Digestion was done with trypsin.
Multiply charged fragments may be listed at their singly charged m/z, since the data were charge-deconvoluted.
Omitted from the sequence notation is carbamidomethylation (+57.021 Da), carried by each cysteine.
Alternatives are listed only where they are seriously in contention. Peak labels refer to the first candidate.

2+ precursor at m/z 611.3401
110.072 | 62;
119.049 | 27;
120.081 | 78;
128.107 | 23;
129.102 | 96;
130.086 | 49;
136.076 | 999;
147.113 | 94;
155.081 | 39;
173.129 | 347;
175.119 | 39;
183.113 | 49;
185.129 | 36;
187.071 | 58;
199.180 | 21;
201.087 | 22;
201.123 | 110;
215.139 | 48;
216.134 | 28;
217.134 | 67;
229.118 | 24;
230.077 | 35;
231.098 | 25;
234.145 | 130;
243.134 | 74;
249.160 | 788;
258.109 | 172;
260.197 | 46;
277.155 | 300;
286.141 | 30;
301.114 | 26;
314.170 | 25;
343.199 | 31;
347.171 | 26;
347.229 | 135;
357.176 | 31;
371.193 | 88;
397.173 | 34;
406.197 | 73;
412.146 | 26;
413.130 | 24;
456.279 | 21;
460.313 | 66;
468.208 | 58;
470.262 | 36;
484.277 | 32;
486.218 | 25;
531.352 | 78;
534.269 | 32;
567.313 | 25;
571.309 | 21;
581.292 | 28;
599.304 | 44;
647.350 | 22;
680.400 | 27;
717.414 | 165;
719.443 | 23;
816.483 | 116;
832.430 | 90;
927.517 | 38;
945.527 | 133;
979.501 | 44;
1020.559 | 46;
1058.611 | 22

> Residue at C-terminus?
Residue: lysine (K).

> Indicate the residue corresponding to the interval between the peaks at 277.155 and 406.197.
That is a gap of 129.042, so it matches glutamate (E) (residue mass 129.043).

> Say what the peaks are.
129.102 [y1-H2O], 130.086 [y1-NH3], 136.076 [Y immonium], 147.113 [y1], 173.129 [int(LS-CO)], 183.113 [int(LS-H2O)], 185.129 [int(AL)], 187.071 [int(GE)], 201.087 [int(EA)], 201.123 [int(LS)], 215.139 [int(LE-CO)], 216.134 [y2-H2O], 229.118 [int(EV)], 234.145 [y2], 243.134 [int(LE)], 249.160 [a2], 258.109 [int(GEA)], 277.155 [b2], 286.141 [int(EVG)], 314.170 [int(EAL)], 347.229 [y3], 357.176 [int(VGEA)], 371.193 [int(GEAL)], 406.197 [b3], 460.313 [y4], 531.352 [y5], 717.414 [y7], 816.483 [y8], 927.517 [y9-H2O], 945.527 [y9], 1058.611 [y10]

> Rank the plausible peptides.
YLEVGEALLSK
Assignment confidence: firm, 99%

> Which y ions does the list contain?
y1, y2, y3, y4, y5, y7, y8, y9 and y10.

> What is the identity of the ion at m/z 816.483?
At m/z 816.483: y8, corresponding to the last 8 residues (VGEALLSK), charge 1+.

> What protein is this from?
DNA ligase 4 (SFRICE_010718, A0A2H1VB16, Spodoptera frugiperda), residues 467 to 477 (other genes whose proteins hold it: 1).